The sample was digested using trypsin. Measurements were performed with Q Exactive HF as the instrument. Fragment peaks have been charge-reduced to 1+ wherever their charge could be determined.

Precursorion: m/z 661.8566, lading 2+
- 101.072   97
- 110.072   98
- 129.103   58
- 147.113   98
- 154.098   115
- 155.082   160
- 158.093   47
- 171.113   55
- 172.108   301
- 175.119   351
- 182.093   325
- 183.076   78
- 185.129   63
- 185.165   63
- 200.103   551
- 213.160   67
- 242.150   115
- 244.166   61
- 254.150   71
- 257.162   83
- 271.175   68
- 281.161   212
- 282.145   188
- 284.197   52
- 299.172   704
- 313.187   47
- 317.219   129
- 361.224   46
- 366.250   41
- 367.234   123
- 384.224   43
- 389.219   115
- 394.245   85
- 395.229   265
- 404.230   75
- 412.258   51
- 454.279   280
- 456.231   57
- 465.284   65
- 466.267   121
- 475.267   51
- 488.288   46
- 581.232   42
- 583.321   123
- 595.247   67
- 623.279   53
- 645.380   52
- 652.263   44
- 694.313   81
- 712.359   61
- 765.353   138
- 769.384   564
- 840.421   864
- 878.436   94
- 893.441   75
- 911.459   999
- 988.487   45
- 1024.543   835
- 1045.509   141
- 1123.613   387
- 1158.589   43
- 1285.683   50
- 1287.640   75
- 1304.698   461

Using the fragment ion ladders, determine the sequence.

The precursor sits at m/z 661.8566 with charge 2+, so the neutral mass is 1321.699 Da.

With water plus a proton (19.018) as the starting point, the y ladder from the C-terminus reads:
y1 147.113: +128.095 = K
y3 317.219: +170.106 = a gap, perhaps A + V, or G + L/I
y4 454.279: +137.060 = H
y5 583.321: +129.042 = E
y6 712.359: +129.038 = E
y7 769.384: +57.025 = G
y8 840.421: +71.037 = A
y9 911.459: +71.038 = A
y10 1024.543: +113.084 = L/I
y11 1123.613: +99.070 = V
From: last y ion; to: whole peptide (MH+); difference: 199.09 = a gap, perhaps A + Q

b series read N-terminus first; origin at a proton (1.007):
b2 200.103: +199.096 = a gap, perhaps A + Q
b3 299.172: +99.069 = V
b4 412.258: +113.086 = L/I

These steps get as far as [gap 199.096]VLAAGEEH[gap 170.106]K, leaving the gaps open. Leu and Ile weigh the same, so both are written L.

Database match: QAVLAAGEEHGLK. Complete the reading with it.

QA accounts for the 199.096 gap (calc. 199.096).
GL accounts for the 170.106 gap (calc. 170.106).
Calculated mass 1321.699 Da; observed 1321.699 Da.

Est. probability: 99%
Peaks accounted for:
147.113	y1
317.219	y3
454.279	y4
583.321	y5
712.359	y6
769.384	y7
840.421	y8
911.459	y9
456.231	y9++
1024.543	y10
1123.613	y11
200.103	b2
299.172	b3
412.258	b4
129.103	y1-H2O
893.441	y9-H2O
182.093	b2-H2O
183.076	b2-NH3
281.161	b3-H2O
282.145	b3-NH3
394.245	b4-H2O
395.229	b4-NH3
465.284	b5-H2O
466.267	b5-NH3
988.487	b10-H2O
1045.509	b11-H2O
1158.589	b12-H2O
101.072	a1
172.108	a2
271.175	a3
171.113	int AV
185.129	int LA
185.165	int VL-CO
213.160	int VL
284.197	int AVL
313.187	int LAAG
110.072	imm. H